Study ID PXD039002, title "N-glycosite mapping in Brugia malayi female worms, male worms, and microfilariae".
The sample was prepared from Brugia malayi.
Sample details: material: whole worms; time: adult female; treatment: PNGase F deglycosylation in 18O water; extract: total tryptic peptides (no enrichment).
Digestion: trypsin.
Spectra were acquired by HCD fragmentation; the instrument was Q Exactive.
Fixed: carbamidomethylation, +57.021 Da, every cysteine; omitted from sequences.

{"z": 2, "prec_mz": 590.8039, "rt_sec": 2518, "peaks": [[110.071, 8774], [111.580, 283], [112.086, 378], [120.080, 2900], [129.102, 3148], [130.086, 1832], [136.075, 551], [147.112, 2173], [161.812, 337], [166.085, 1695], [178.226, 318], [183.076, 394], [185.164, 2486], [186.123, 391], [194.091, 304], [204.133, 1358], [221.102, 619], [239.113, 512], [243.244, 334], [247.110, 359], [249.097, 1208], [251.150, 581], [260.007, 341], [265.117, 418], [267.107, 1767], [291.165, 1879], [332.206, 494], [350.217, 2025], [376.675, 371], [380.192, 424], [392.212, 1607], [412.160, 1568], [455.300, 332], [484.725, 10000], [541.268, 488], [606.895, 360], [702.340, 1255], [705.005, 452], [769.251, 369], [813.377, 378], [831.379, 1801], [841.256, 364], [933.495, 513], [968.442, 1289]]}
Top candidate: VLHEYFTSGK (confidence 99%)
Modifications: none | Chemical formula: C55H81N13O16 | Theoretical neutral mass: 1179.5924 Da | Intensity explained: 83% | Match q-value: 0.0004 | Neutral mass: 1179.593 Da
Fragment assignments:
mz,ion
110.07,imm(H)
120.08,imm(F)
129.10,y1-18
130.09,y1-17
136.08,imm(Y)
147.11,y1
185.16,a2
186.12,y2-18
204.13,y2
239.11,int HE-28
249.10,int HE-18
251.15,int LH
267.11,int HE
291.17,y3
332.21,b3-18
350.22,b3
380.19,int LHE
392.21,y4
484.73,y8^2
541.27,y9^2
702.34,y6
813.38,y7-18
831.38,y7
968.44,y8